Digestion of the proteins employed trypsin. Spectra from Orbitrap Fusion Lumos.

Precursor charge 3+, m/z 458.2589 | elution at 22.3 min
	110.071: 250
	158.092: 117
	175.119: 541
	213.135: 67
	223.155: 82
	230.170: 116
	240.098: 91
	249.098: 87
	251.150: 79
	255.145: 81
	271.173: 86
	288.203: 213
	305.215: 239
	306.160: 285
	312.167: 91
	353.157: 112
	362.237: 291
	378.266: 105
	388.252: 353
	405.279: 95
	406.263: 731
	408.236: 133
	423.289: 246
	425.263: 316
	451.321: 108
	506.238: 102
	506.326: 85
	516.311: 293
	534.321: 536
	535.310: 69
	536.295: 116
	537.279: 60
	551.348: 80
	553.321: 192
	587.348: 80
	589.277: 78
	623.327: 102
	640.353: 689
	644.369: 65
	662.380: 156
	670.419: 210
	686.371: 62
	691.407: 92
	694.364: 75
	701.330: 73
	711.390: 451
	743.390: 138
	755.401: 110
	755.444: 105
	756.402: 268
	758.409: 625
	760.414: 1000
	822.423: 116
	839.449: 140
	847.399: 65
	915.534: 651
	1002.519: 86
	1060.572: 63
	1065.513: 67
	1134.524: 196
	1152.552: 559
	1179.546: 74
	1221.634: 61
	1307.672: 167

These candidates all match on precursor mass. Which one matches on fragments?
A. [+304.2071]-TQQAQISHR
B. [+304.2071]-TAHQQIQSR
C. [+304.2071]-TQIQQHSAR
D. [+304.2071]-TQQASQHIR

Which one? D, [+304.2071]-TQQASQHIR. b and y ions matched to peaks: 7 for A, 2 for B, 4 for C and 11 for D.

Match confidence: 0.99
Matched peaks: 406.26 b1 | 640.35 y5 | 175.12 y1 | 534.32 b2 | 711.39 y6 | 425.26 y3 | 516.31 b2-H2O | 110.07 Imm-H | 305.22 intact tag | 288.20 y2 | 553.32 y4 | 662.38 b3 | 839.45 y7 | 408.24 y3-NH3 | 158.09 y1-NH3 | 536.30 y4-NH3 | 822.42 y7-NH3 | 353.16 SQH internal | 378.27 a1 | 623.33 y5-NH3 | 312.17 y5-NH3++ | 506.33 a2 | 223.16 HI-CO internal | 251.15 HI internal | 694.36 y6-NH3 | 535.31 y4-H2O | 213.14 y3++ | 644.37 b3-H2O